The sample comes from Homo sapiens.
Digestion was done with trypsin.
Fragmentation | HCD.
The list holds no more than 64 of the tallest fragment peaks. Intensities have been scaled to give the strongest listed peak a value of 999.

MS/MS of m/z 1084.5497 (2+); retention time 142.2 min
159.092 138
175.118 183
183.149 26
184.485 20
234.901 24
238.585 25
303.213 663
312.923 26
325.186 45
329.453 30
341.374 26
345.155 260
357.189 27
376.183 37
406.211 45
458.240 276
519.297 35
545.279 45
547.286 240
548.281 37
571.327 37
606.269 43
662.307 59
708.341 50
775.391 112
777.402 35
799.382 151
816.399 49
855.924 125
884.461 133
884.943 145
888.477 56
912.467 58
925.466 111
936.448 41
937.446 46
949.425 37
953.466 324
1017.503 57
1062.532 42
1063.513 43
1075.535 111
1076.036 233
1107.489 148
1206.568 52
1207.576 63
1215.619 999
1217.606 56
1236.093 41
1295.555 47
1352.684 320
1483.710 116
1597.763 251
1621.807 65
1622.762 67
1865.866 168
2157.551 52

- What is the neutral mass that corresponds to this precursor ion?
  2167.085 Da; that is (m/z − 1.00728) times 2.

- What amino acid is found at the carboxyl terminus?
  The residue is arginine (R).

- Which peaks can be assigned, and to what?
  159.092	immonium W
175.118	y1
303.213	y2
345.155	b3
357.189	int GWL
458.240	b4
547.286	y4
571.327	b5
662.307	y5
775.391	y6
799.382	y13^2+
816.399	b7
855.924	y14^2+
888.477	y7
912.467	y15^2+
925.466	a8
936.448	b8-17
937.446	b8-17 iso1
953.466	b8
1075.535	parent-18^2+
1076.036	parent-17^2+
1215.619	y10
1352.684	y11
1483.710	y12
1597.763	y13
1621.807	b14
1865.866	b16

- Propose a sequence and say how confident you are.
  {"TGWLINMHPTEILDEDKR": 0.99}

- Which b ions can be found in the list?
  b3, b4, b5, b7, b8, b14 and b16.

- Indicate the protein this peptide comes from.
  DNA polymerase epsilon catalytic subunit A (POLE, Q07864), residues 60 to 77.

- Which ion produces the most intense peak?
  For m/z 1215.619, the assignment is y10: the last 10 residues (PTEILDEDKR), charge 1+.